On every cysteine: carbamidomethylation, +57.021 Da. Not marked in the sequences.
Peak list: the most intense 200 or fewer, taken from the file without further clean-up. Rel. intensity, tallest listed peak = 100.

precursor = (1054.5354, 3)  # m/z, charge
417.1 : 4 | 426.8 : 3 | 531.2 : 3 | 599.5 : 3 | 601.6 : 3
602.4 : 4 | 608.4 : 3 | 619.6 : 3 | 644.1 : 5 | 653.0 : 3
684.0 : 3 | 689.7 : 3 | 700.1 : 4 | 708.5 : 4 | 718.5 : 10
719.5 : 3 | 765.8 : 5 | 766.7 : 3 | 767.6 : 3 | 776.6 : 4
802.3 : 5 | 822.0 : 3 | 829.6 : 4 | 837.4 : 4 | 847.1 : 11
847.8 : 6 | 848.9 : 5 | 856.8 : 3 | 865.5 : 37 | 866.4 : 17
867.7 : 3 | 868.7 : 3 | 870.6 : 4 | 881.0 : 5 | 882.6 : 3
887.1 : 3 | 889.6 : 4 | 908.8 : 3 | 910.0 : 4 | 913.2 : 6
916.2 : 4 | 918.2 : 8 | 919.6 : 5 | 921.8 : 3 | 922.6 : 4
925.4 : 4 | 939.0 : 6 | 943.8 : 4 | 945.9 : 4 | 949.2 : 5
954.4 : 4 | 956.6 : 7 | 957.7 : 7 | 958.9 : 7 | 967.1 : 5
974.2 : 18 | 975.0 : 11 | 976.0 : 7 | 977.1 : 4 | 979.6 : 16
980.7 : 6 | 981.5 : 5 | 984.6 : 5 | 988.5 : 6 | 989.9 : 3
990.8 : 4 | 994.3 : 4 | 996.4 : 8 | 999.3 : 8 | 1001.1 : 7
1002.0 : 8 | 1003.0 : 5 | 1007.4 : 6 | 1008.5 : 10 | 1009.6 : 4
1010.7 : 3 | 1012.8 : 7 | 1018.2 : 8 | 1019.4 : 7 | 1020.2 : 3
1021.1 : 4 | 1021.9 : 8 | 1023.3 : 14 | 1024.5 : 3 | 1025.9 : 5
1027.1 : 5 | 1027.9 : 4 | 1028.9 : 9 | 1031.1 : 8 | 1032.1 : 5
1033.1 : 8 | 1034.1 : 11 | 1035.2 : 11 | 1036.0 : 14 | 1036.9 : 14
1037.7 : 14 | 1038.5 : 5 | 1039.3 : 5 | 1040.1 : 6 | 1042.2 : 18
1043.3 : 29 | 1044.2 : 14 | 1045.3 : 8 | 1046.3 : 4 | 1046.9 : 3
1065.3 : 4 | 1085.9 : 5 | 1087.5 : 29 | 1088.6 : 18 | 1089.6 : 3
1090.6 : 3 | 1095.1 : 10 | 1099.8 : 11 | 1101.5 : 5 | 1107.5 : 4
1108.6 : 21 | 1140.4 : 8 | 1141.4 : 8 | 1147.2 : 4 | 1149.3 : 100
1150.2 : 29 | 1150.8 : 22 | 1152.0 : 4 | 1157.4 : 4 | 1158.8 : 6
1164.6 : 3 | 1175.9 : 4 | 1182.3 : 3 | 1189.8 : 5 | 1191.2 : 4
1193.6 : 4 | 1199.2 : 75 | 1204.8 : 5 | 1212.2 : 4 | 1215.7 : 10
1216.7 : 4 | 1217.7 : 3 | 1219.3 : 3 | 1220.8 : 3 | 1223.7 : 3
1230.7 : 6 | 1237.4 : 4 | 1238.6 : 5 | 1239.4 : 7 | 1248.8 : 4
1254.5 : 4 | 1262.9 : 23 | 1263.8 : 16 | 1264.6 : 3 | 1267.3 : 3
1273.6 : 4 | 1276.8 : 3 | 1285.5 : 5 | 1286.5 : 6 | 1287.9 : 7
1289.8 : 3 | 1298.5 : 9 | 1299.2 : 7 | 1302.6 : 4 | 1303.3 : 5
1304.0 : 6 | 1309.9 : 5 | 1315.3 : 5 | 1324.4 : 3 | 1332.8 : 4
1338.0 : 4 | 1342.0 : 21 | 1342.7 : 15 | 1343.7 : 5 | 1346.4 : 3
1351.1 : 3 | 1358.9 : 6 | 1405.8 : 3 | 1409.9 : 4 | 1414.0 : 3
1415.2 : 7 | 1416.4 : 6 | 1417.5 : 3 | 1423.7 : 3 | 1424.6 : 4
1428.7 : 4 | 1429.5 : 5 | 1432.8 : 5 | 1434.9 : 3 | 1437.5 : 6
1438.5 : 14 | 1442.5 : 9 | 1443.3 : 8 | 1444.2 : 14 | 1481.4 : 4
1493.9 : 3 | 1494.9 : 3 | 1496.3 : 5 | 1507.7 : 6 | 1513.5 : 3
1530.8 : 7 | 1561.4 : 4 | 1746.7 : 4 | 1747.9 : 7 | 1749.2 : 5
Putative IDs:
1. AASSYSAKVPLEVQEADEAKLQQTEAELR [confident]
Mods: none
Calculated monoisotopic mass: 3160.5888 Da
Cleavages seen: 11 of 28
Protein match: Valine--tRNA ligase (Vars1, Q9Z1Q9)
Position in protein: 1222-1250
Neutral mass: 3160.584 Da
Residues whose order the peaks leave open: A1-Y5, K8-V9, P10-E12, V13-A16, E18-A19, L21-Q23, T24-A26, E27-R29
Identified fragments:
  417.1 y3
  718.5 y6
  719.5 y6 iso1
  865.5 b9
  866.4 b9 iso1
  974.2 b19^2 or y8
  979.6 y17^2
  1028.9 b20-H2O^2
  1087.5 y9
  1088.6 y9 iso1
  1149.3 y20^2
  1215.7 y10
  1216.7 y10 iso1
  1262.9 y22^2
  1298.5 y23^2
  1342.0 y24^2
  1530.8 y13
  1746.7 b17

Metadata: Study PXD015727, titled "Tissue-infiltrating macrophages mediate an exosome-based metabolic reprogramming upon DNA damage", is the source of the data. organism=Mus musculus. Sample conditions: run type: fraction series; material: bone marrow-derived macrophage conditioned medium; medium: serum-free medium; time: 24 hours culture; extract: SDS-PAGE gel slices, in-gel trypsin digest. The proteins were cleaved with trypsin. Analysis was carried out on LTQ Orbitrap. Fragment m/z values are accurate only to about 0.5.